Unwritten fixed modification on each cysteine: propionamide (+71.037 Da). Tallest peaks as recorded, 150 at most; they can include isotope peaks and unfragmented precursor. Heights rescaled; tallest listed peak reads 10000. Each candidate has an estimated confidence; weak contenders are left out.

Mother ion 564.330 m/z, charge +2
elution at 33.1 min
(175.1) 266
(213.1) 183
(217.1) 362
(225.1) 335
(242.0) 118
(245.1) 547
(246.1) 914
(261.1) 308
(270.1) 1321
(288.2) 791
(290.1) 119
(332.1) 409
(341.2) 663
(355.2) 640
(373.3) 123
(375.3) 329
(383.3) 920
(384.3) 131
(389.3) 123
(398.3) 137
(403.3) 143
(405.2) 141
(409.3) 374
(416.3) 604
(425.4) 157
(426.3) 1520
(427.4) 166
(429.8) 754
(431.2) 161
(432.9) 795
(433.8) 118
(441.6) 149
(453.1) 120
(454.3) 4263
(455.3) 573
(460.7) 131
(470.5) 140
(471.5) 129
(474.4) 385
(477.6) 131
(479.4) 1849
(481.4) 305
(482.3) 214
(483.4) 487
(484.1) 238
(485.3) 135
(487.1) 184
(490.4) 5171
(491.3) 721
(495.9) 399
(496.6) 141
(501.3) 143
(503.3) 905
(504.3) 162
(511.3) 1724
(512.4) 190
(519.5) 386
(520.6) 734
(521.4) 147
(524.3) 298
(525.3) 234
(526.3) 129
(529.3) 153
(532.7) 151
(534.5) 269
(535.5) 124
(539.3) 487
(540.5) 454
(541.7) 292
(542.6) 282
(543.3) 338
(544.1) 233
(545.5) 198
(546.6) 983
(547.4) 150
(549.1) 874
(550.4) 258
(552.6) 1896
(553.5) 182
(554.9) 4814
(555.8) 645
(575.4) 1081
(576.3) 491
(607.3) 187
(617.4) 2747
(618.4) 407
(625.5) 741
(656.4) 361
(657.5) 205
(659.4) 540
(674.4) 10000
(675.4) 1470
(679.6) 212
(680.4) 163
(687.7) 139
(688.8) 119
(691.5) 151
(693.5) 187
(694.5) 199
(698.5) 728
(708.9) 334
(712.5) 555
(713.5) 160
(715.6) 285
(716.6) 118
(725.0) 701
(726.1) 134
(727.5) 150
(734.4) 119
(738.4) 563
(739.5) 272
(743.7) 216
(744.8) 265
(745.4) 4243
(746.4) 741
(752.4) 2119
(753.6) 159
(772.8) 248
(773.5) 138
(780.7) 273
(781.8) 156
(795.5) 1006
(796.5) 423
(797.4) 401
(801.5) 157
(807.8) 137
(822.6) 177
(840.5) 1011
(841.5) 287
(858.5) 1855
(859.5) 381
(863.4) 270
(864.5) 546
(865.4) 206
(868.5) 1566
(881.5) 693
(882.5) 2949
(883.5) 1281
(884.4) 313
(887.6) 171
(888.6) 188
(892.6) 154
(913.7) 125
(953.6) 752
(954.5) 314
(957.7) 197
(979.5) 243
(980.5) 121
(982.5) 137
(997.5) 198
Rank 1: GIVLAGGGSQLR
Chance of being right: 0.99
Close rivals: none in contention
PTMs: none
Chemical formula: C48H86N16O15
Monoisotopic mass: 1126.6459 Da
Intensity explained: 48%
Stretches of unproven order: G1-I2
Peak assignments:
| m/z | ion |
|---|---|
| 175.1 | y1+ |
| 288.2 | y2+ |
| 416.3 | y3+ |
| 503.3 | y4+ |
| 617.4 | y6+ |
| 674.4 | y7+ |
| 745.4 | y8+ |
| 858.5 | y9+ |
| 479.4 | y10++ |
| 270.1 | b3+ |
| 383.3 | b4+ |
| 454.3 | b5+ |
| 511.3 | b6+ |
| 625.5 | b8+ |
| 712.5 | b9+ |
| 840.5 | b10+ |
| 953.6 | b11+ |
| 543.3 | y5-NH3+ |
| 656.4 | y7-H2O+ |
| 426.3 | a5+ |
| 554.9 | precursor-H2O++ |
| 384.3 | b4+ M+1 |
| 455.3 | b5+ M+1 |
| 504.3 | y4+ M+1 |
| 512.4 | b6+ M+1 |
| 618.4 | y6+ M+1 |
| 657.5 | y7-H2O+ M+1 |
| 675.4 | y7+ M+1 |
| 713.5 | b9+ M+1 |
| 746.4 | y8+ M+1 |
| 859.5 | y9+ M+1 |
| 954.5 | b11+ M+1 |

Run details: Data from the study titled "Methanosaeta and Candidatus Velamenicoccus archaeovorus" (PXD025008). Conditions of this sample: run type: fraction series; organism: Methanosaeta and Candidatus Velamenicoccus archaeovorus (enrichment culture); material: cells; medium: methanogenic medium with limonene as carbon source; extract: 10 000 S pellet (10kS cells); fraction: gel slice 02. Peptides were generated by digestion with trypsin. MS/MS on LTQ Orbitrap Velos, fragmentation by CID. Expect fragment mass errors of up to 0.5 m/z.